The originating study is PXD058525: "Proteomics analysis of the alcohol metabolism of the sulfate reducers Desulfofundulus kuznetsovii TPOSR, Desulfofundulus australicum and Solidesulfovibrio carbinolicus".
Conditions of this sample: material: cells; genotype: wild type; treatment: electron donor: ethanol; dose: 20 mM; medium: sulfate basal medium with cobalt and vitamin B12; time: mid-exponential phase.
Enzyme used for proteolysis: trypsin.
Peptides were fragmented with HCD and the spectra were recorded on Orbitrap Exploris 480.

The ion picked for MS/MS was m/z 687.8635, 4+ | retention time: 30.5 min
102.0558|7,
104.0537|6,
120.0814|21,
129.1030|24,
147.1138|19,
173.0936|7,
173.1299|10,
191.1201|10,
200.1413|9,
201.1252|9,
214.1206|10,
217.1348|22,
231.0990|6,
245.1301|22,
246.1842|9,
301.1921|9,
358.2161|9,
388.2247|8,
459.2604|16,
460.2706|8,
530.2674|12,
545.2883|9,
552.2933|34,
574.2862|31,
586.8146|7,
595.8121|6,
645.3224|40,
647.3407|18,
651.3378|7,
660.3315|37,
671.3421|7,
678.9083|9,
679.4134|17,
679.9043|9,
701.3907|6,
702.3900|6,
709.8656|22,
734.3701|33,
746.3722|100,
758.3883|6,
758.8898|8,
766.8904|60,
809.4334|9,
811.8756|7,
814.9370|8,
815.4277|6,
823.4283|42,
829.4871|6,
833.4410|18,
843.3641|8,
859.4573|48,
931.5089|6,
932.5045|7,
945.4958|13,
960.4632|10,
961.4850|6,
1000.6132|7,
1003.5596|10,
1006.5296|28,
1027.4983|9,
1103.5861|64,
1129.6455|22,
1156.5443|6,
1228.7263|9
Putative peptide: AKKELSTAMETEVNLPFITADASGPK, 99%
Modifications: none; Molecular formula: C120H198N30O41S; Theoretical neutral mass: 2747.4051 Da; Mass error: +7.2 ppm; Share of listed intensity explained: 73%; Cleavages seen: 17 of 25; Protein match: Chaperone protein DnaK (dnaK, A0A4P6HJ80); Residues whose order the peaks leave open: A1-K2, K3-A8, M9-E10, G24-P25
Peaks accounted for: 147.11 -> y1, 301.19 -> y3, 388.22 -> y4, 459.26 -> y5, 574.29 -> y6, 645.32 -> y7, 746.37 -> y8, 859.46 -> y9, 1006.53 -> y10, 1103.59 -> y11, 552.29 -> y11++, 200.14 -> b2, 829.49 -> b8, 545.29 -> b10++, 595.81 -> b11++, 660.33 -> b12++, 709.87 -> b13++, 766.89 -> b14++, 823.43 -> b15++, 945.50 -> b17++, 129.10 -> y1-H2O, 586.81 -> b11-H2O++, 651.34 -> b12-H2O++, 758.39 -> b14-NH3++, 173.09 -> int(TA), 173.13 -> int(LS-CO), 201.13 -> int(LS), 214.12 -> int(VN), 217.13 -> int(PF-CO), 231.10 -> int(ET), 245.13 -> int(PF), 358.22 -> int(LPF), 102.06 -> immonium E, 104.05 -> immonium M, 120.08 -> immonium F, 758.89 -> b14-NH3++ 13C